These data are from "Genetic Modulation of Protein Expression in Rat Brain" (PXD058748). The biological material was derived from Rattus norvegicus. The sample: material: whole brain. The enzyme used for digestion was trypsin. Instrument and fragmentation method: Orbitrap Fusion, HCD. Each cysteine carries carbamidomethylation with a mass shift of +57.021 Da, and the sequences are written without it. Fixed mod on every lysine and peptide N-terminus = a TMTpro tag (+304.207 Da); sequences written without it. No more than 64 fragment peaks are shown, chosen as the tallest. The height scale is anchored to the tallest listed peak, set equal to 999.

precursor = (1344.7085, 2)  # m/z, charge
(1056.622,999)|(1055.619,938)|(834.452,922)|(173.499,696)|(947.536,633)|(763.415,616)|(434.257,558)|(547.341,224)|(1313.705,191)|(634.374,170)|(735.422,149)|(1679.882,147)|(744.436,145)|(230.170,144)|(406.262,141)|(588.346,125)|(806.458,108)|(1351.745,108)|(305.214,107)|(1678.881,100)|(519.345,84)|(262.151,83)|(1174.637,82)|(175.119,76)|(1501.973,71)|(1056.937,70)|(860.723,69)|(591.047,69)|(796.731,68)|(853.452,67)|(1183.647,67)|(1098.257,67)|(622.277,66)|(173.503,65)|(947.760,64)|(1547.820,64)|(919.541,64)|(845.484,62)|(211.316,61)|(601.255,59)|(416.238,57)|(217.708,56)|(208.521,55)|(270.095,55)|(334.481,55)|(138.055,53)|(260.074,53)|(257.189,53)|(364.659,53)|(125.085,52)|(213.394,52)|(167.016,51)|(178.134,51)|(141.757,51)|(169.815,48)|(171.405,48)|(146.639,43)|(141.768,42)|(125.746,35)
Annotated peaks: 175.119 -> y1 | 262.151 -> y2 | 588.346 -> y6 | 744.436 -> y8 | 845.484 -> y9 | 1055.619 -> y11 | 434.257 -> b1 | 547.341 -> b2 | 634.374 -> b3 | 763.415 -> b4 | 834.452 -> b5 | 947.536 -> b6 | 406.262 -> a1 | 519.345 -> a2 | 735.422 -> a4 | 806.458 -> a5 | 919.541 -> a6 | 305.214 -> cleaved tag | 1056.622 -> y11 isotope
Likeliest peptide: ELSEALPETPM(ox)DPITGVGVVASR, near certain, 99%
Precursor error: +0.4 ppm; Intensity explained: 65%; Cleavages seen: 12 of 22; From protein: Multivesicular body subunit 12B (Mvb12b, A0ABK0L6V2); Species: Rattus norvegicus; Neutral mass: 2687.402 Da